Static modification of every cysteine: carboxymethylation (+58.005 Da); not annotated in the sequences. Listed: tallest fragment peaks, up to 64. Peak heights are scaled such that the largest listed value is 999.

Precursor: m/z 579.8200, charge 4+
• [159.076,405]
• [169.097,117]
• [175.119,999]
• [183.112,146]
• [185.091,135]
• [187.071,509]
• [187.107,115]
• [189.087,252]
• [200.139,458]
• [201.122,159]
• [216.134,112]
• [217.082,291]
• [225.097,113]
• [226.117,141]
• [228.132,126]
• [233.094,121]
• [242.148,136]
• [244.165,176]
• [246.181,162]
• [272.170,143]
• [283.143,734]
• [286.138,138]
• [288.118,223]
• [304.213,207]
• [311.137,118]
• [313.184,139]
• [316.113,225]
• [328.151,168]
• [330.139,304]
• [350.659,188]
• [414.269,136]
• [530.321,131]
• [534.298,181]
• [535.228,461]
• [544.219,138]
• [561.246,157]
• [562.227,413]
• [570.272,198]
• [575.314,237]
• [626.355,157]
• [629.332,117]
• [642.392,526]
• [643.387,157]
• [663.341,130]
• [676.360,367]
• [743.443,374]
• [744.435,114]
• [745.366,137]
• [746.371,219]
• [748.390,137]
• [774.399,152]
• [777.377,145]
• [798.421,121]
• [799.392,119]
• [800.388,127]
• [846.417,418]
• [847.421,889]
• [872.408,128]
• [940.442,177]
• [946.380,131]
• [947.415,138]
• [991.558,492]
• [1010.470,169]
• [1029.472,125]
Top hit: GESVKPSLQSPSKPPIQQPSPK
Certainty: low, 60%
Measured neutral mass: 2315.251 Da
Assigned peaks: 159.08 = a2, 187.07 = b2, 244.17 = y2, 313.18 = y3-H2O, 575.31 = prec-H2O⁴⁺, 798.42 = b8, 991.56 = y9

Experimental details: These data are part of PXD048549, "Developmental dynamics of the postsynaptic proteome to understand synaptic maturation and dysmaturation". Organisms in this study: Callithrix jacchus and Mus musculus. Experimental condition: health: normal; time: adult; extract: postsynaptic density fraction. Digestion was done with trypsin. Instrument used: Q Exactive HF-X. Fragmentation used: HCD.